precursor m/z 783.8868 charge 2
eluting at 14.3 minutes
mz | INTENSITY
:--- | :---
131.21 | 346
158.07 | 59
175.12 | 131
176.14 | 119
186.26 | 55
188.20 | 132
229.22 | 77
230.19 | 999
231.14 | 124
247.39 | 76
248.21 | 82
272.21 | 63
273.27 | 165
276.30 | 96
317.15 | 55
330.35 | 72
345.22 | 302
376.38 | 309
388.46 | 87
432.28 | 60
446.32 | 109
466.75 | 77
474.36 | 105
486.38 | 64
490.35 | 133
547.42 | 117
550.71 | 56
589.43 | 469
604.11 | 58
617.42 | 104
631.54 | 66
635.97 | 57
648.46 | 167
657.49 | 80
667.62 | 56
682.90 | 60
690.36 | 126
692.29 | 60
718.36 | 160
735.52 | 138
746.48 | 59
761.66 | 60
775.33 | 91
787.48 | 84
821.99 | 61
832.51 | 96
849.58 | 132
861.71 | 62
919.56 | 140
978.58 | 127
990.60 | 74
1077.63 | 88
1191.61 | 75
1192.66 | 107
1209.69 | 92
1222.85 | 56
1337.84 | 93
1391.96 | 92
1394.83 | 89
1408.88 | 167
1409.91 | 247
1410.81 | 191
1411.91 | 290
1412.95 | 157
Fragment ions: 317.15 is a1 | 345.22 is b1 | 376.38 is y1 | 446.32 is a2 | 474.36 is b2 | 490.35 is y2 | 547.42 is y3 | 589.43 is b3 | 631.54 is y4-NH3 | 648.46 is y4 | 690.36 is a4 | 718.36 is b4 | 735.52 is y5 | 832.51 is b5 or y6-NH3 | 849.58 is y6 | 919.56 is b6 | 978.58 is y7 | 1077.63 is b8 | 1191.61 is b9
Peptide: [TMT6plex]-DEDENSTGNK[TMT6plex]
ID confidence: 99%
Modified residues: a TMT 6/10/11-plex tag on the N-terminus and a TMT 6/10/11-plex tag on K10; Mass error: +1.0 ppm; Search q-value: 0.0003; Protein's organism: Homo sapiens; Neutral mass: 1565.759 Da; Order not fixed by the main ion series: none

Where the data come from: The sample was prepared from Homo sapiens. Digested with trypsin. The measurements used Orbitrap Fusion as the mass spectrometer and HCD for fragmentation. Low-resolution MS/MS; allow 0.5 m/z on fragment masses.